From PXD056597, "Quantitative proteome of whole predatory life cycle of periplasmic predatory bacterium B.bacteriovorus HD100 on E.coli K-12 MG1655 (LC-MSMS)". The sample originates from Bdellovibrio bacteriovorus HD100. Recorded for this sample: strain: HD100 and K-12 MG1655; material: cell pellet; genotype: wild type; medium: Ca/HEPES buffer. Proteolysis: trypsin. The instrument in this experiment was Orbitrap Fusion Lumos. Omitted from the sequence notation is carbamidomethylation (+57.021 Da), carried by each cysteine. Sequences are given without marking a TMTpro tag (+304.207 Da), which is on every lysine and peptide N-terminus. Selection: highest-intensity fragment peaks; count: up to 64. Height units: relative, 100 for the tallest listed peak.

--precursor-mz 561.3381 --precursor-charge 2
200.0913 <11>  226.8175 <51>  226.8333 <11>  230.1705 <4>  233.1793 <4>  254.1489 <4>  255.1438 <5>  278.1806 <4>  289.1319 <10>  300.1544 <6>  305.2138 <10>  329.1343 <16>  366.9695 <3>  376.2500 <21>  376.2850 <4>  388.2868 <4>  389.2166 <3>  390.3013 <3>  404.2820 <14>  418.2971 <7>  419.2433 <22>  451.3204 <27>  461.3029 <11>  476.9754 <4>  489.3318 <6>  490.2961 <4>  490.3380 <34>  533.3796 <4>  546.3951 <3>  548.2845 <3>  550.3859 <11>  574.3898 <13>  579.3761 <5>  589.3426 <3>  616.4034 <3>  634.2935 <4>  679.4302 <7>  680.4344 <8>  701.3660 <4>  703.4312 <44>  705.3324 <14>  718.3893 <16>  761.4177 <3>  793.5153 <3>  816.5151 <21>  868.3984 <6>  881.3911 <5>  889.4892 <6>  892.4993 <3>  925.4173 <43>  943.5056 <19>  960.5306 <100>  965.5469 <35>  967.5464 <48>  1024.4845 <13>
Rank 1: VGIELMR
Posterior probability: 0.95
Calculated mass: 1120.6599 Da
Precursor error: +1.6 ppm
Share of listed intensity explained: 24%
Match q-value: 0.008
From protein: Putative sporulation protein R (Bd0231, Q6MR68)
Fragment assignments: 289.1319 = y2-NH3; 300.1544 = GIE internal; 305.2138 = whole tag; 376.2850 = a1; 404.2820 = b1; 419.2433 = y3; 461.3029 = b2; 546.3951 = a3; 548.2845 = y4; 574.3898 = b3; 701.3660 = y6-NH3; 703.4312 = b4; 718.3893 = y6; 816.5151 = b5